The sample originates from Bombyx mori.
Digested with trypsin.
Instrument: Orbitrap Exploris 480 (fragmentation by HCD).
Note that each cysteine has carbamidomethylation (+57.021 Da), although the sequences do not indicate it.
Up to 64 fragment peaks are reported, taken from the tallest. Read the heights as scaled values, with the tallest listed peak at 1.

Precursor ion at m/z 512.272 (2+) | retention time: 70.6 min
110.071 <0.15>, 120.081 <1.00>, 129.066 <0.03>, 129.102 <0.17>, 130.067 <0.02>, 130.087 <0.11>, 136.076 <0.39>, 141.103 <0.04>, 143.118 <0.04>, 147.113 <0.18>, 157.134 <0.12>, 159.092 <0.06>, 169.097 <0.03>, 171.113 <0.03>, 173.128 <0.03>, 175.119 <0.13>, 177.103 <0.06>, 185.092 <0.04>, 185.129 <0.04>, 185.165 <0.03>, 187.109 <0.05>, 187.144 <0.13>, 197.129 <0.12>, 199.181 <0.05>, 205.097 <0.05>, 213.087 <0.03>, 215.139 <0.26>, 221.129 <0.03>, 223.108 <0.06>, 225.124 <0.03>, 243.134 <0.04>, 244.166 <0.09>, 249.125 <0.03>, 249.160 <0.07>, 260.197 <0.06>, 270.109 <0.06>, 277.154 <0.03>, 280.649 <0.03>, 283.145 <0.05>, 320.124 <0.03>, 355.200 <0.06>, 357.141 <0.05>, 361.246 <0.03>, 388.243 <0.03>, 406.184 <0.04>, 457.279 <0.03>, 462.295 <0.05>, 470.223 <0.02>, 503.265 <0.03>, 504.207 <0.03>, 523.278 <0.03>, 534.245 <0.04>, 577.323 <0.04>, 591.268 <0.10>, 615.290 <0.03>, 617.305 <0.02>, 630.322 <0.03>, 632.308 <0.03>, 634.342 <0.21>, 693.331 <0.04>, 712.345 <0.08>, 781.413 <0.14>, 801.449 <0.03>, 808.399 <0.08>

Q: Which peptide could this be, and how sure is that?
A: ELFGDTTIK
Match confidence: confident
Alternatives: none close

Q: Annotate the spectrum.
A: 120.081 Imm-F | 129.102 y1-H2O | 130.087 y1-NH3 | 147.113 y1 | 177.103 internal FG-CO | 205.097 internal FG | 215.139 a2 | 225.124 b2-H2O | 243.134 b2 | 260.197 y2 | 280.649 y5-NH3²⁺ | 320.124 internal FGD | 361.246 y3 | 462.295 y4 | 503.265 precursor-H2O²⁺ | 577.323 y5 | 634.342 y6 | 781.413 y7

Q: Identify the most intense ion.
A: The ion Imm-F accounts for m/z 120.081: the immonium ion of phenylalanine.

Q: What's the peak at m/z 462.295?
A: Assignment for m/z 462.295: y4, i.e. the last 4 residues (TTIK), charge 1+.

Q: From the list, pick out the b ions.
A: b2.